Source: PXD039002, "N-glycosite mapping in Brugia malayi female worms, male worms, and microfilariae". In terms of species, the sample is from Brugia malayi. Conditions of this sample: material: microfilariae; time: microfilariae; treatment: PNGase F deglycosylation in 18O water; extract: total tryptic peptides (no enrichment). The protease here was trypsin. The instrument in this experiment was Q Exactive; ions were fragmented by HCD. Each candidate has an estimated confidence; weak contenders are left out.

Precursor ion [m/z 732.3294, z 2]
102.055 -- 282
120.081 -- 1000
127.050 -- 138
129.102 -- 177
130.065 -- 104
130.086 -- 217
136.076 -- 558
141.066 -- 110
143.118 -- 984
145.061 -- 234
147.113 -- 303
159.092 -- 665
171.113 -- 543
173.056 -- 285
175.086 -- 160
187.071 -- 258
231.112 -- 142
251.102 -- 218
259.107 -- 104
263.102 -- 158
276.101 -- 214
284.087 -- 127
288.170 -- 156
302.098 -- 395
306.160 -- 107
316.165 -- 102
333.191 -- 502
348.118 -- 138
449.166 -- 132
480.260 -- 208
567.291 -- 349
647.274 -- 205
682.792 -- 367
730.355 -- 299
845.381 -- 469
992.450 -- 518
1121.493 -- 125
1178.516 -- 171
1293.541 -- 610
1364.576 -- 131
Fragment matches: 147.113 = y1; 333.191 = y2; 480.260 = y3; 567.291 = y4; 730.355 = y5; 845.381 = y6; 992.450 = y7; 1121.493 = y8; 1178.516 = y9; 1293.541 = y10; 647.274 = y10++; 1364.576 = y11; 682.792 = y11++; 171.113 = b2; 129.102 = y1-H2O; 130.086 = y1-NH3; 316.165 = y2-NH3; 143.118 = a2; 145.061 = int N[Deamidated]G-CO; 173.056 = int N[Deamidated]G; 187.071 = int AN[Deamidated]; 251.102 = int YS; 263.102 = int FD; 284.087 = int N[Deamidated]GE-H2O; 302.098 = int N[Deamidated]GE; 449.166 = int N[Deamidated]GEF; 102.055 = imm E; 120.081 = imm F; 136.076 = imm Y; 159.092 = imm W
Putative peptide: VAN[Deamidated]GEFDYSFWK
Match probability: 99%
Elemental formula: C70H90N14O21
Backbone bonds with an ion: 11 of 11
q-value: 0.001
Organism: Brugia malayi
Stretches of unproven order: none